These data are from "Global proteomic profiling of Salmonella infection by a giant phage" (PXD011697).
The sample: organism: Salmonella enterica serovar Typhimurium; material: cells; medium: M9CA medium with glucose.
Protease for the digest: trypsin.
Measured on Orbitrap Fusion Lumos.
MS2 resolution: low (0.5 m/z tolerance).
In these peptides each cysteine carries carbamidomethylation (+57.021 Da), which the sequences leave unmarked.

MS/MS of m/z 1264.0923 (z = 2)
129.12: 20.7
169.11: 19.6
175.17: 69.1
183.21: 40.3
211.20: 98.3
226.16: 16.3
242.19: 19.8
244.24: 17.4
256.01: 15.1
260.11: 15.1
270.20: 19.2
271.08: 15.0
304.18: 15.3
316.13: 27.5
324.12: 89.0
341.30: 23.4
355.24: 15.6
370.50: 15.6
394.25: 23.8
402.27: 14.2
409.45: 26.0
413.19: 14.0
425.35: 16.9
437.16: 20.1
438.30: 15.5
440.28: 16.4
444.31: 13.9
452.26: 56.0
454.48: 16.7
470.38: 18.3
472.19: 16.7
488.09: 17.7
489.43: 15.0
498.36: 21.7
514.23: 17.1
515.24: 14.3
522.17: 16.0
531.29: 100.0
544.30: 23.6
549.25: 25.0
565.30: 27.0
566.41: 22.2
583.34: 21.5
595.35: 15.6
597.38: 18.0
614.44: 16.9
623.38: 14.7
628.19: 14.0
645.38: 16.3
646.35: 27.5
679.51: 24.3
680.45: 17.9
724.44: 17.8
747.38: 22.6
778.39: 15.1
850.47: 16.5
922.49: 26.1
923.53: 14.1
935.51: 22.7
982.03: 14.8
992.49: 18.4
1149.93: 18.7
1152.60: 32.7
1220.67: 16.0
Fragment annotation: 175.17 y1 +R, 304.18 y2 +E, 531.29 y4 +NL, 646.35 y5 +N(+0.98), 747.38 y6 +T, 935.51 y8 +ST, 992.49 y9 +G, 1152.60 y10 +C, 982.03 y17++, 211.20 b2 +IP, 324.12 b3 +L, 565.30 b5 +LQ, 679.51 b6 +N, 183.21 a2
Putative peptide: IPLLQNGTFDFECGSTTN(+0.98)NLER (prob. 95%)
Molecular formula: C108H167N29O39S
Precursor error: +0.1 ppm
Matched intensity: 39%
Bonds covered: 12 of 21
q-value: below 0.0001
Neutral mass: 2526.170 Da
Stretches of unproven order: I1-P2, L4-Q5, G7-E12, S15-T16, N19-L20